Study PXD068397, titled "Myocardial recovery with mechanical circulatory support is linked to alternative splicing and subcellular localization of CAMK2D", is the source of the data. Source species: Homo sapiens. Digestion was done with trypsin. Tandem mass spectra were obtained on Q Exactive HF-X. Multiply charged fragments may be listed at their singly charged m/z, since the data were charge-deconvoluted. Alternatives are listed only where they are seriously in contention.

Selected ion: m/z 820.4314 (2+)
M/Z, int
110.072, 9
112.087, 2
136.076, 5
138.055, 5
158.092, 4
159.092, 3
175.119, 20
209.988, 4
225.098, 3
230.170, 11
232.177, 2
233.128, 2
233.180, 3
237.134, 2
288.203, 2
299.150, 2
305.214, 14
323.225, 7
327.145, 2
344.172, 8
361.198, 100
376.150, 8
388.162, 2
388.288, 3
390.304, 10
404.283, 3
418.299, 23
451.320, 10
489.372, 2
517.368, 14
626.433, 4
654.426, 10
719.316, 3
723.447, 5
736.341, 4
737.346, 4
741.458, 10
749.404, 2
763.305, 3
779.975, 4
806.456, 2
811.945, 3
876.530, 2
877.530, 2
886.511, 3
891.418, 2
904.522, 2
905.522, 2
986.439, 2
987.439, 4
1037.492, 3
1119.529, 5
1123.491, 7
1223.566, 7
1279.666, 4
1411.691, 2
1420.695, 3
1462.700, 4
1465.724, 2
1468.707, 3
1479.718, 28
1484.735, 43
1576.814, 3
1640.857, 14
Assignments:
  175.119 y1 +R
  361.198 y2 +W
  736.341 y5 +PYD
  986.439 y7 +SY
  1123.491 y8 +H
  418.299 b1 +(+304.21)-L
  517.368 b2 +V
  654.426 b3 +H
  741.458 b4 +S
  904.522 b5 +Y
  1279.666 b8 +PYD
  158.092 y1-NH3
  344.172 y2-NH3
  719.316 y5-NH3
  723.447 b4-H2O
  886.511 b5-H2O
  390.304 a1
  489.372 a2
  626.433 a3
  876.530 a5
  225.098 int. HS
  237.134 int. VH
  376.150 int. PYD
  388.162 int. HSY
  110.072 imm H
  112.087 imm R-NH3
  136.076 imm Y
  159.092 imm W
  305.214 intact tag
  877.530 a5 isotope
Call: (+304.21)-LVHSYPYDWR
Estimated probability: 0.99
Elemental formula: C72[13C]7H111N17[15N]2O19
Calculated monoisotopic mass: 1638.8479 Da
Precursor mass error: +0.2 ppm
Backbone bonds with an ion: 7 of 9
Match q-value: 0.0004
Protein's organism: Homo sapiens
Observed mass: 1638.848 Da
Stretches of unproven order: P6-D8